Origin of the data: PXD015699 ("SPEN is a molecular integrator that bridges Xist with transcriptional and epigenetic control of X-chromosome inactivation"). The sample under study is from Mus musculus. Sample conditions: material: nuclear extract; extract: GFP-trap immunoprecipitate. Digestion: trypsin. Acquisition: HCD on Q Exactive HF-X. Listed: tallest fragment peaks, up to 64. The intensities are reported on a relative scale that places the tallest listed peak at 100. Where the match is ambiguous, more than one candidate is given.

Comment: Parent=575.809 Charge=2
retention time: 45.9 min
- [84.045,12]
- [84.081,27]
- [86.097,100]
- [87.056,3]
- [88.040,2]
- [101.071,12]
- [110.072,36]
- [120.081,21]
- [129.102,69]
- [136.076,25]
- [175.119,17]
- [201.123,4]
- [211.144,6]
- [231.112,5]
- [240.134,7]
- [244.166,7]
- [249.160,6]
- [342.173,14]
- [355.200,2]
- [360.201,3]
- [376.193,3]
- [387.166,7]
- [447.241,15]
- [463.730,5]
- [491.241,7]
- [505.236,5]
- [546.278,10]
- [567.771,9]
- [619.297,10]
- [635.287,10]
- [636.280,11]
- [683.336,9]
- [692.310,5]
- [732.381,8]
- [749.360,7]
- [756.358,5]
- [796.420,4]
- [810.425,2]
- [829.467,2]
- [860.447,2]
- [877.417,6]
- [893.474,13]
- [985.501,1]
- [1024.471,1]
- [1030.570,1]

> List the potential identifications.
GSLPLHWANR
Reliability: very high, 99%

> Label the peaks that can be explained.
86.097 imm(L/I), 87.056 imm(N), 110.072 imm(H), 175.119 y1, 201.123 internal SL, 211.144 internal LP, 240.134 b3-18, 342.173 y5^2, 355.200 b4, 360.201 y3, 447.241 y7^2, 546.278 y4, 683.336 y5, 796.420 y6, 893.474 y7
Probable second peptide in the scan: QFQLMENSR/2 at m/z 576.78, with 376.193 y3, 505.236 y4, 636.280 y5, 749.360 y6, 877.417 y7